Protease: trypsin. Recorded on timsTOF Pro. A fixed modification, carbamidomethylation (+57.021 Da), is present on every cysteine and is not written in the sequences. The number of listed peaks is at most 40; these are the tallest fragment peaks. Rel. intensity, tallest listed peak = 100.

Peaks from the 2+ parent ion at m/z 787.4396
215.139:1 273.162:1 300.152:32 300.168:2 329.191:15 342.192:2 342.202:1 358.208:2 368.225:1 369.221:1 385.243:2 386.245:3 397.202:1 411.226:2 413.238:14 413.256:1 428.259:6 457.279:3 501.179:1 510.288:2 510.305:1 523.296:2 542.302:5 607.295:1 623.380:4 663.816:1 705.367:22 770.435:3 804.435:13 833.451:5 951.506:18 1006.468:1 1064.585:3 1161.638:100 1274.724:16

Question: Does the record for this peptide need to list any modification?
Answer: Modifications to report: none.

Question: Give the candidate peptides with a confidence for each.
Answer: AVELPIFVYNVPGR (99%)

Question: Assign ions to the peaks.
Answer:
ion	m/z
b3	300.152
y3	329.191
int VEL	342.202
a4	385.243
b4	413.238
y4	428.259
int PIFV	457.279
b5	510.288
y5	542.302
b6	623.380
y6	705.367
b7	770.435
y7	804.435
y8	951.506
y9	1064.585
y10	1161.638
y11	1274.724